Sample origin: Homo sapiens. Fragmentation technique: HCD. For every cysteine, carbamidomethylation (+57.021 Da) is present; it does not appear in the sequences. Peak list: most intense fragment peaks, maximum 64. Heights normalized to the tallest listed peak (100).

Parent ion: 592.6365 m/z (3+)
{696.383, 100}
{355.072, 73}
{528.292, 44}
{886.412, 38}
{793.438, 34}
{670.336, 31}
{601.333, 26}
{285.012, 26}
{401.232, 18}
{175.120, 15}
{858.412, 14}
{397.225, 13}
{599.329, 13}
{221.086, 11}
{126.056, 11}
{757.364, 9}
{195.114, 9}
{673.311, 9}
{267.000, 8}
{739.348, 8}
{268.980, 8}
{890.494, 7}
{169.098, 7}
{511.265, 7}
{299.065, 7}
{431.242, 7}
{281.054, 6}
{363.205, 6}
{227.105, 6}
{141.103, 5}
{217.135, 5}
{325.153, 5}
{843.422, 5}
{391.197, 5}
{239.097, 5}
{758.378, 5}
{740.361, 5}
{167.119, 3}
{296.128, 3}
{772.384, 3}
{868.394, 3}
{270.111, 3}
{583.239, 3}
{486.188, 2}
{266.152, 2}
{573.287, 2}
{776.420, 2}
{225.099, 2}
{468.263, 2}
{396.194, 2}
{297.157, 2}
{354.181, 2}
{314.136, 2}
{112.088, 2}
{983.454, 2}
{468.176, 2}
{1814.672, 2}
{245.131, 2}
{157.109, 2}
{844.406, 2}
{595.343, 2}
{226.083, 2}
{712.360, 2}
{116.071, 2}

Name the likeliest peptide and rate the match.
PFRPGDSEPPPAPGAQR 0.99

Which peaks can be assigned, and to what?
112.088 (imm(R-NH3)), 141.103 (PA-CO internal), 157.109 (y1-H2O+), 167.119 (PP-CO internal), 169.098 (PA internal), 175.120 (y1+), 195.114 (PP internal), 217.135 (a2+), 227.105 (EP internal), 245.131 (b2+), 266.152 (PPA internal), 270.111 (PGD internal), 296.128 (SEP-H2O internal), 297.157 (APGA internal), 314.136 (SEP internal), 354.181 (PGAQ internal), 363.205 (PPPA internal), 397.225 (y8++), 401.232 (b3+), 431.242 (y4+), 486.188 (PGDSE internal), 511.265 (y5-NH3+), 528.292 (y5+), 583.239 (PGDSEP internal), 599.329 (y6+), 670.336 (b6+), 696.383 (y7+), 739.348 (b7-H2O+), 757.364 (b7+), 776.420 (y8-NH3+), 793.438 (y8+), 858.412 (a8+), 868.394 (b8-H2O+), 886.412 (b8+), 890.494 (y9+), 983.454 (b9+)